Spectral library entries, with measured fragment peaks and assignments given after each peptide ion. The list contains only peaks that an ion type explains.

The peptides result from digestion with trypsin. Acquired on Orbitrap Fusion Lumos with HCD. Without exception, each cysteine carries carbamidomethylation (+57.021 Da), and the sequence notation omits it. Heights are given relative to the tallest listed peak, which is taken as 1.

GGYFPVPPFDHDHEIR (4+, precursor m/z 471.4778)
<pre>
  175.118[0.28] [y1]
  278.112[0.32] [b3]
  288.202[0.46] [y2]
  421.534[0.46] [y10^3+]
  522.232[0.36] [b5]
  554.301[0.33] [y4]
  583.271[0.84] [y9^2+]
  612.242[0.13] [int. PFDHD]
  631.797[1.00] [y10^2+]
  669.325[0.16] [y5]
  806.390[0.38] [y6]
  921.408[0.13] [y7]
</pre>
Posterior probability: 0.99